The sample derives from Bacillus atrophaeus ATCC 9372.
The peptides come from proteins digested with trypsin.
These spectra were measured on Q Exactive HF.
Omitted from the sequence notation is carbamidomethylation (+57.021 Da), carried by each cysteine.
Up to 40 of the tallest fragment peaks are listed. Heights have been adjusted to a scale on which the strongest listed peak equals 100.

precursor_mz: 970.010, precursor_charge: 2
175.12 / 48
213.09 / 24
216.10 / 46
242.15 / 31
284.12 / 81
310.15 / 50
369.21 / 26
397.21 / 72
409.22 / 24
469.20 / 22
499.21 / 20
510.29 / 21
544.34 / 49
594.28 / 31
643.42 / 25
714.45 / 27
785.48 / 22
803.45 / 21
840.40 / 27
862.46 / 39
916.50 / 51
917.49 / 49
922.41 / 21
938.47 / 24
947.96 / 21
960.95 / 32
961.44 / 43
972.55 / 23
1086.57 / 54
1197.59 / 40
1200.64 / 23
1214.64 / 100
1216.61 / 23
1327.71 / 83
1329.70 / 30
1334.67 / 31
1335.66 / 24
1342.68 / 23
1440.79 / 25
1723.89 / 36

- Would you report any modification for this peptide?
  Negative.

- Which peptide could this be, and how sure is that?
  SQPDALIQDDAAAVGQVIK
Match confidence: secure, 99%

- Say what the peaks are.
  213.09 int PD
216.10 b2
242.15 int IQ
284.12 int PDA
397.21 int PDAL
499.21 b5
510.29 int PDALI
544.34 y5
594.28 b6-H2O
643.42 y6
714.45 y7
785.48 y8
862.46 y17²⁺
917.49 y18-H2O²⁺
1086.57 y11
1197.59 y12-NH3
1214.64 y12
1327.71 y13
1440.79 y14
1723.89 y17

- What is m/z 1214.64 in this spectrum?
  m/z 1214.64 is assigned as y12, that is, the last 12 residues (QDDAAAVGQVIK), charge 1+.